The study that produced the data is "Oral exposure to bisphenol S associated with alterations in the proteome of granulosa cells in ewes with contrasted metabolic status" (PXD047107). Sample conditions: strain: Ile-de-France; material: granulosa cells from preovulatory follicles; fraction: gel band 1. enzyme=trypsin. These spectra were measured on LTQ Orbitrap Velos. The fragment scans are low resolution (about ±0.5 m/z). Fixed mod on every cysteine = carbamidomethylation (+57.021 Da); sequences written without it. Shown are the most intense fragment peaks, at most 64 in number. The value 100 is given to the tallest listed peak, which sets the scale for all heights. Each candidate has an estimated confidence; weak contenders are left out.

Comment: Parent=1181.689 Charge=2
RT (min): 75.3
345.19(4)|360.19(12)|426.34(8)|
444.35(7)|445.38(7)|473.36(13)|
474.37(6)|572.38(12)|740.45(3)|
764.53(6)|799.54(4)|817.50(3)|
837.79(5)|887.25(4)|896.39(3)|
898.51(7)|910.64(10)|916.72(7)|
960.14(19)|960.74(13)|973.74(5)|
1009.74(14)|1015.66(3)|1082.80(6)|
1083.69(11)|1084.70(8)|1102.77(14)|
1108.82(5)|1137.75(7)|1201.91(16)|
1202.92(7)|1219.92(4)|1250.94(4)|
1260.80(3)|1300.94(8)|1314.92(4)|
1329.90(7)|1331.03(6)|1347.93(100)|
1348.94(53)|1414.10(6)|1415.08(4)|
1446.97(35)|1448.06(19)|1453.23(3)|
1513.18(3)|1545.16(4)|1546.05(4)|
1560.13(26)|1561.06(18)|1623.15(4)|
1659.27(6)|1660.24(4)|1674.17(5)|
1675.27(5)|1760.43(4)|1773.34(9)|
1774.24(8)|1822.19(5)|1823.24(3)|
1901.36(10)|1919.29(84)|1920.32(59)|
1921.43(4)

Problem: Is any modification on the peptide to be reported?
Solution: No modifications to list.

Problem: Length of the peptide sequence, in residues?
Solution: A total of 22 residues.

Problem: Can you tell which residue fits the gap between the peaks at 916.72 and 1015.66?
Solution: Gap 98.94: valine (V), residue mass 99.07.

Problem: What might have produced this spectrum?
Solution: SSVAVPYVIVPLKVGLHEVEVK
Match confidence: 0.99

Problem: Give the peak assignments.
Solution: 345.19 is b4; 426.34 is b5-H2O; 444.35 is b5; 474.37 is y4; 740.45 is y6; 898.51 is b9-H2O; 910.64 is y8; 916.72 is b9; 960.14 is y17^2; 1009.74 is y9; 1015.66 is b10; 1108.82 is b21^2; 1137.75 is y10; 1250.94 is y11; 1329.90 is y12-H2O; 1331.03 is y12-H2O iso1; 1347.93 is y12; 1348.94 is y12 iso1; 1446.97 is y13; 1448.06 is y13 iso1; 1560.13 is y14; 1561.06 is y14 iso1; 1623.15 is b16; 1659.27 is y15; 1660.24 is y15 iso1; 1822.19 is y16; 1823.24 is y16 iso1; 1919.29 is y17; 1920.32 is y17 iso1

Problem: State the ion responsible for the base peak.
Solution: m/z 1347.93 is due to y12, that is, the last 12 residues (PLKVGLHEVEVK), charge 1+.

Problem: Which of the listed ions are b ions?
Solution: b4, b5, b9, b10, b16 and b21.